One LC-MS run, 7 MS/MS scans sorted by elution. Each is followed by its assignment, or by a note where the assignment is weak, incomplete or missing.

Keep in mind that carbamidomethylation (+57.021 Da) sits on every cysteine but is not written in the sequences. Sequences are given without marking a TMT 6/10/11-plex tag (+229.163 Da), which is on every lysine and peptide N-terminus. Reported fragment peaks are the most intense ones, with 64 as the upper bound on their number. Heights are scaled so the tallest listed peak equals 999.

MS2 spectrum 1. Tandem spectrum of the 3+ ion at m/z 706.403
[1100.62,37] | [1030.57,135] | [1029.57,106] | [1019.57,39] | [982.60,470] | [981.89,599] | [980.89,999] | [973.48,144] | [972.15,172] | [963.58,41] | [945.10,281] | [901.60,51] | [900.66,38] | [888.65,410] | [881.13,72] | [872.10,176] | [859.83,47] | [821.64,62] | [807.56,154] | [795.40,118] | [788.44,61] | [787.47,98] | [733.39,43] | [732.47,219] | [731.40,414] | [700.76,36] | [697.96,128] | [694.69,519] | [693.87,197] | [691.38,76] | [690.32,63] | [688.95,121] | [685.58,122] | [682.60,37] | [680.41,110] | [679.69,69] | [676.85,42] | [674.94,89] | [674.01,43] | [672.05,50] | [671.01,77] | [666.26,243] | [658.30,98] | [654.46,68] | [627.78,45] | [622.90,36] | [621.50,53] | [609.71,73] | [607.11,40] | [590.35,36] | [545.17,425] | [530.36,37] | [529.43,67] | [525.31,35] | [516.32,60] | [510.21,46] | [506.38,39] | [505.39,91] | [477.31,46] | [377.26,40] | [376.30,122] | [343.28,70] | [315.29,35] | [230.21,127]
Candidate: IGEEEIQ(+0.98)KPEEK (prob. 0.98)
Backbone bonds with an ion: 9 of 11 | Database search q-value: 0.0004 | Protein match: Splicing factor 3A subunit 1 (SF3A1, Q15459) | Residues the ladder does not order: G2-E3, P9-E10
Annotated peaks:
a1+ 315.29
b1+ 343.28
y1+ 376.30
y1+ M+1 377.26
y2+ 505.39
b3+ 529.43
y5++ 545.17
b4+ 658.30
y7++ 666.26
b8++ 693.87
y4+ 731.40
y4+ M+1 732.47
b5+ 787.47
b5+ M+1 788.44
y9++ 795.40
b6+ 900.66
b7+ 1029.57

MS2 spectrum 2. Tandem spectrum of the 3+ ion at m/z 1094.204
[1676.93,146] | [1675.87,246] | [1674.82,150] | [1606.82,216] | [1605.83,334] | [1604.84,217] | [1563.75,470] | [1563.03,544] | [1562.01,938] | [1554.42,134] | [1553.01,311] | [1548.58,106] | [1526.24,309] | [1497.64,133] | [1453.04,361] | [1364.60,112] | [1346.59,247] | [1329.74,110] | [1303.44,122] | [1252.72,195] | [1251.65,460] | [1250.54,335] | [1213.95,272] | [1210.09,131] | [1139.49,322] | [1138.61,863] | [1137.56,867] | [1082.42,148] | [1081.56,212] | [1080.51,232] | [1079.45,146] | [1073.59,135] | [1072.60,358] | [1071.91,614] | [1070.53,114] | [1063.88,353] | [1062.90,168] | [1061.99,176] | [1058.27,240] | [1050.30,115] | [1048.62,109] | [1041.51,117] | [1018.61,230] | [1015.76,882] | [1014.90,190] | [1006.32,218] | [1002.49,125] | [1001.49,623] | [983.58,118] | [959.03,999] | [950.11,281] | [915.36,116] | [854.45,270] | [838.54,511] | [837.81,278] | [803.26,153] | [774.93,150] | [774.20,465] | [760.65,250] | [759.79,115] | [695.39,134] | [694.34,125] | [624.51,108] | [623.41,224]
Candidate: GSN(+0.98)TSWRPGTGSEQPGSILGPECASCK with an M+1 precursor (prob. 0.50); GSNTSWRPGTGSEQPGSILGPECASCK with an M+2 precursor (prob. 0.30); GSNTSWRPGTGSEQ(+0.98)PGSILGPECASCK with an M+1 precursor (prob. 0.10)
The extra dalton could be deamidation or an isotope peak.
Protein match: RING finger protein 37 (UBOX5, O94941)
Annotated peaks, assuming the first:
y3+ 623.41
y3+ M+1 624.51
y4+ 694.34
b13++ 774.20
y13++ 803.26
b14++ 838.54
y5+ 854.45
b16++ 915.36
b17-H2O++ 950.11
b17++ 959.03
y6+ 983.58
b7-H2O+ 1001.49
b7-H2O+ M+1 1002.49
b18++ 1015.76
b19++ 1071.91
y7+ 1080.51
y8+ 1137.56
b22++ 1213.95
y9+ 1250.54
b26++ 1453.04
y26++ 1497.64
y13+ 1604.84
b14+ 1675.87
b14+ M+1 1676.93

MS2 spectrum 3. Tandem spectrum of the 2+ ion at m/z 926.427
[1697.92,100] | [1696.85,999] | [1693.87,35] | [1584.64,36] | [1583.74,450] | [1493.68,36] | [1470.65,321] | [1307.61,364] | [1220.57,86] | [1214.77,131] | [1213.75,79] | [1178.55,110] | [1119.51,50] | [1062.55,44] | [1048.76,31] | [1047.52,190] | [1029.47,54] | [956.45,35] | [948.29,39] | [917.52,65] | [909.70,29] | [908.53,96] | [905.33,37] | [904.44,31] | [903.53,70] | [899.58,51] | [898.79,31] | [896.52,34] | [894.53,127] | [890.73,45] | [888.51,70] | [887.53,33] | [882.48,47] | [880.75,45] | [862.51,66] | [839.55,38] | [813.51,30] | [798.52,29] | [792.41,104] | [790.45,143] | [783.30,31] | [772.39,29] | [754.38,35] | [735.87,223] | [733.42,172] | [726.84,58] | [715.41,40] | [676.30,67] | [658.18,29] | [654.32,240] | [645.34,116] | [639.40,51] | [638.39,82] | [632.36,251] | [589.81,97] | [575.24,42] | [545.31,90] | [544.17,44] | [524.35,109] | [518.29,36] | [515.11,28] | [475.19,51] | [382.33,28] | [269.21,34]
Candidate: ESGETGPCMEYLLH (prob. 0.99)
Backbone bonds with an ion: 11 of 13 | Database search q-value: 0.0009 | Protein match: FHF complex subunit HOOK interacting protein 2A (FHIP2A, Q5W0V3) | Cleavage: one end was not made by the enzyme | Residues the ladder does not order: S2-E4
Annotated peaks:
y2+ 269.21
y3+ 382.33
a3+ 475.19
y4+ 545.31
b4+ 632.36
b5-H2O+ 715.41
b5+ 733.42
b6-H2O+ 772.39
b6+ 790.45
b7+ 887.53
precursor-H2O++ 917.52
b8-H2O+ 1029.47
b8+ 1047.52
y8+ 1062.55
y9+ 1119.51
b9+ 1178.55
y10+ 1220.57
b10+ 1307.61
b11+ 1470.65
y13+ 1493.68
b12+ 1583.74
b12+ M+1 1584.64
b13+ 1696.85
b13+ M+1 1697.92

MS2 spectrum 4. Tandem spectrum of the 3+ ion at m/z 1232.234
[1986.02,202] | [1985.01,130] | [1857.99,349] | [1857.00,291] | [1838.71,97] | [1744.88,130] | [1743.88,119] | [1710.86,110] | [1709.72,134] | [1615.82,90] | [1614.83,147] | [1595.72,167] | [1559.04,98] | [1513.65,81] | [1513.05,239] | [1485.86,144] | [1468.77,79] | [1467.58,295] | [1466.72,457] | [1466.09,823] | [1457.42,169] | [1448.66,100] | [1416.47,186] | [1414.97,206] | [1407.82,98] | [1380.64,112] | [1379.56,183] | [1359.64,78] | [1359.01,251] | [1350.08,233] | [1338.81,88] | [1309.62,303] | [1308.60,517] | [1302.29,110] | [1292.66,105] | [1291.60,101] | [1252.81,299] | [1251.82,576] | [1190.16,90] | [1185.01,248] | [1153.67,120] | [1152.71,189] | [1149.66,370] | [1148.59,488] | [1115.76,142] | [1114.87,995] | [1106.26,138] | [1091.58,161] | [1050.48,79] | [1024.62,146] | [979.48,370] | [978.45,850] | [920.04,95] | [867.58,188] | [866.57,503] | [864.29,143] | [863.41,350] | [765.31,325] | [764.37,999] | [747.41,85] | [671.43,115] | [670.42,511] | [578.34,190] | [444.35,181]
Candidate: TLPEPVGTQVSM(+15.99)EEIQNESACGLDVGECENR with an M+1 precursor (prob. 0.35); TLPEPVGTQVSM(+15.99)EEIQ(+0.98)NESACGLDVGECENR (prob. 0.30); TLPEPVGTQVSM(+15.99)EEIQN(+0.98)ESACGLDVGECENR (prob. 0.30)
The extra dalton could be deamidation or an isotope peak.
Protein match: Cip1-interacting zinc finger protein (CIZ1, Q9ULV3)
Annotated peaks, assuming the first:
b2+ 444.35
y4+ 578.34
b4+ 670.42
b4+ M+1 671.43
y6-NH3+ 747.41
y6+ 764.37
y6+ M+1 765.31
y7+ 863.41
y7+ M+1 864.29
b6+ 866.57
b6+ M+1 867.58
y8+ 978.45
y8+ M+1 979.48
b8+ 1024.62
b17++ 1050.48
y9+ 1091.58
b18++ 1114.87
y10+ 1148.59
y10+ M+1 1149.66
b9+ 1152.71
b9+ M+1 1153.67
b10+ 1251.82
b10+ M+1 1252.81
y11-NH3+ 1291.60
b22++ 1302.29
y11+ 1308.60
y11+ M+1 1309.62
b11+ 1338.81
b23++ 1359.01
y12+ 1379.56
y12+ M+1 1380.64
y25++ 1414.97
b24++ 1416.47
y13-H2O+ 1448.66
b25++ 1466.09
y13+ 1466.72
y13+ M+1 1467.58
b12+ 1485.86
y27++ 1513.05
b27++ 1559.04
y14+ 1595.72
b13+ 1614.83
b13+ M+1 1615.82
y15+ 1709.72
y15+ M+1 1710.86
b14+ 1743.88
b14+ M+1 1744.88
b15+ 1857.00
b15+ M+1 1857.99
b16+ 1985.01

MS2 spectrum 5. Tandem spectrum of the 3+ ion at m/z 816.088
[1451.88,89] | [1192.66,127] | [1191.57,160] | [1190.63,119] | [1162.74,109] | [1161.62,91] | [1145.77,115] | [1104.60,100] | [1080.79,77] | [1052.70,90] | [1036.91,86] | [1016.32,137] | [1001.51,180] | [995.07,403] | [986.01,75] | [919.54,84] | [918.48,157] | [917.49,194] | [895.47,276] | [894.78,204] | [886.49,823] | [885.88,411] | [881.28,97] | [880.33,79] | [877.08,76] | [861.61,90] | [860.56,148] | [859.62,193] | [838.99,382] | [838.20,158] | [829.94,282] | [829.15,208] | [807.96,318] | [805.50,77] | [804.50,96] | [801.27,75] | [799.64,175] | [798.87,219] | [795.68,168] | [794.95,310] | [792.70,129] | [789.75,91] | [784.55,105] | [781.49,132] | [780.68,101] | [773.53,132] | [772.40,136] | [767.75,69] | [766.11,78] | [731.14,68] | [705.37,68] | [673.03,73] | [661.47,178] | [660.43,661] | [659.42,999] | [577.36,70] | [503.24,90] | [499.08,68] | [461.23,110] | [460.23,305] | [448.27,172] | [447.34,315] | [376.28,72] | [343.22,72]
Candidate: DN(+0.98)GGMLVWSPYHSIPDAK (prob. 0.95)
Backbone bonds with an ion: 9 of 17 | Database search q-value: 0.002 | Protein match: REST corepressor 3 (RCOR3, Q9P2K3) | Residues the ladder does not order: D1-N2, G3-M5, L6-V7, W8-S9, P10-H12, P15-D16
Annotated peaks:
y1+ 376.28
y2+ 447.34
b2+ 460.23
b2+ M+1 461.23
y4+ 659.42
b5+ 705.37
y5+ 772.40
b13-H2O++ 829.15
b13++ 838.20
y6+ 859.62
b14++ 894.78
b7+ 917.49
b9+ 1190.63

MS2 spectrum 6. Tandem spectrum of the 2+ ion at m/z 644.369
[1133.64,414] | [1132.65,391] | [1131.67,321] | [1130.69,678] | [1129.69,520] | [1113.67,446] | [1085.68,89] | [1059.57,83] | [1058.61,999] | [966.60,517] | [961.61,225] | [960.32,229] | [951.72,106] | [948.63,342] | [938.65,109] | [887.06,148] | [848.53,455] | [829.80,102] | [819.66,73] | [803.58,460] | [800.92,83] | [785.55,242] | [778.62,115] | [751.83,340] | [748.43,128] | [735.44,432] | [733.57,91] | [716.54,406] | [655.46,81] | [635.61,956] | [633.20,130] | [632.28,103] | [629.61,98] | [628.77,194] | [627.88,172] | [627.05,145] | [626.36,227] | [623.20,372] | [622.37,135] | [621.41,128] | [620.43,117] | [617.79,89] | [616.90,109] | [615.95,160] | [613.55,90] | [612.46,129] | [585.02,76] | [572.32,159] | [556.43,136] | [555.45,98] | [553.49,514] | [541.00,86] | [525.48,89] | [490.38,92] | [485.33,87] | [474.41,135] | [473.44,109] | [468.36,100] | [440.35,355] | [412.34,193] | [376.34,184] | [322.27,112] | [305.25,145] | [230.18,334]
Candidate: PILYSYFR (prob. 0.99)
Backbone bonds with an ion: 7 of 7 | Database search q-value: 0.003 | Protein match: Maleylacetoacetate isomerase (GSTZ1, O43708) | Residues the ladder does not order: none
Annotated peaks:
y2-NH3+ 305.25
y2+ 322.27
a2+ 412.34
b2+ 440.35
y3+ 485.33
a3+ 525.48
b3+ 553.49
y4+ 572.32
precursor-H2O++ 635.61
b4+ 716.54
y5+ 735.44
b5-H2O+ 785.55
b5+ 803.58
y6+ 848.53
a6+ 938.65
b6-H2O+ 948.63
y7+ 961.61
b6+ 966.60
a7+ 1085.68
b7+ 1113.67

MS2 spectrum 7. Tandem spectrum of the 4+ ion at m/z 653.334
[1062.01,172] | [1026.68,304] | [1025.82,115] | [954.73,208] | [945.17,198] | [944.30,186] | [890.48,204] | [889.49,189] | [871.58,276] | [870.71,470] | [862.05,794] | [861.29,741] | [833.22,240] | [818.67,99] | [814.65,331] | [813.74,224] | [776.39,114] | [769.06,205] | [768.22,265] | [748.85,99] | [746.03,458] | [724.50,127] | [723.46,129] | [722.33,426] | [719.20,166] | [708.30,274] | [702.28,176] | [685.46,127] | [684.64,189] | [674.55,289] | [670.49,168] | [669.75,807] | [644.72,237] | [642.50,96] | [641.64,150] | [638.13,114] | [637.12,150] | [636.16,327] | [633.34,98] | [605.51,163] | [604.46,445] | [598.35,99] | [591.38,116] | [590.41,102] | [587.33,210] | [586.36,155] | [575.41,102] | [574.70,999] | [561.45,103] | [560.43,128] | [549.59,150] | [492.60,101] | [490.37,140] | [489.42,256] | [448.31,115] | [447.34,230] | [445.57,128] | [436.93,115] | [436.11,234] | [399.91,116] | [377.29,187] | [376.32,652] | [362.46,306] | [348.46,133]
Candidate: DVTACLPEWEDGHFYLAK with an M+1 precursor (prob. 0.99)
Backbone bonds with an ion: 6 of 17 | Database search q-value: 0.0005 | Protein match: Serine/threonine-protein kinase ATR (ATR, Q13535) | Residues the ladder does not order: D1-C5, P7-F14
Annotated peaks:
y4++ 362.46
y1+ 376.32
y1+ M+1 377.29
y2+ 447.34
y3+ 560.43
y12+++ 574.70
b4-H2O+ 598.35
b5+ 776.39
y12++ 861.29
y5+ or b13++ 870.71
b6+ 889.49
b14++ 944.30
b15++ 1025.82

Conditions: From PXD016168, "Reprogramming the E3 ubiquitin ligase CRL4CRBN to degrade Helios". The sample was prepared from Homo sapiens. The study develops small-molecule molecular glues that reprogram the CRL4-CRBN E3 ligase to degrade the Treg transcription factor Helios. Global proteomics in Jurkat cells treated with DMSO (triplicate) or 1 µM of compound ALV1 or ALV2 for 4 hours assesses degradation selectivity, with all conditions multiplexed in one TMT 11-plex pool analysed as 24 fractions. Sample details: run type: fraction series; strain: Jurkat; material: cells; health: T-cell acute lymphoblastic leukemia cell line; time: 4 hours; tmt channels: vehicle (DMSO) x3, ALV1 1 µM, ALV2 1 µM; fraction: 22. Proteolysis was carried out with trypsin. Instrument: Orbitrap Fusion Lumos, CID. Fragment tolerance: 0.5 m/z.